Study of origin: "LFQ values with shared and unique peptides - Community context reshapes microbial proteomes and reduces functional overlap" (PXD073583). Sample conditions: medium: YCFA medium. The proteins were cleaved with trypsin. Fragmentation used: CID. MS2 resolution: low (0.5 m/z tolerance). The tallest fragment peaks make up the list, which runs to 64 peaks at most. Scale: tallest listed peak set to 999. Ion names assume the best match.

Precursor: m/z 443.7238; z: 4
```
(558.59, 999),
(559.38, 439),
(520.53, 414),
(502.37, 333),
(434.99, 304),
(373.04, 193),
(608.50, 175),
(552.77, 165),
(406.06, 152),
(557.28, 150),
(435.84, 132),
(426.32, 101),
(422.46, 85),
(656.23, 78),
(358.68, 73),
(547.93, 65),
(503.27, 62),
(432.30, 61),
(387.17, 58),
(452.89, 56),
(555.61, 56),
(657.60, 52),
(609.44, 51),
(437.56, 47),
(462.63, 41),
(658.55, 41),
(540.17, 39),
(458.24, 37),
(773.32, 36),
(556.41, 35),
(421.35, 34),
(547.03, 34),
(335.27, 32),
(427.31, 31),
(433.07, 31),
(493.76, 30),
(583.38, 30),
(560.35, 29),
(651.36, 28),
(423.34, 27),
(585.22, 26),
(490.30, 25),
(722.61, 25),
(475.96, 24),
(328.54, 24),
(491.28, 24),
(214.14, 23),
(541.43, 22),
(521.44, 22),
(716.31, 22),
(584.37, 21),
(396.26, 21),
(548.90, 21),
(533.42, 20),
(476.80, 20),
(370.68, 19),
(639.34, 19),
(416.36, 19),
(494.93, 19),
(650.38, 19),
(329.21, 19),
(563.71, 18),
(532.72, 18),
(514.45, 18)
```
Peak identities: y3 at 387.17, y8++ at 502.37, y9+++ at 373.04, y10++ at 608.50, y10+++ at 406.06, y13+++ at 520.53, b2 at 214.14, b4 at 458.24, b5 at 557.28, b6 at 656.23, b8++ at 434.99, y14+++ or y9++ at 558.59
Candidate sequences: {"VNDEVVIVNHHEPDR": 0.99}
Elemental formula: C75H118N24O26
Error: +0.7 ppm
Intensity explained: 55%
Protein: Large ribosomal subunit assembly factor BipA (bipA, A0A1M6AWE5)
Species: Butyrivibrio fibrisolvens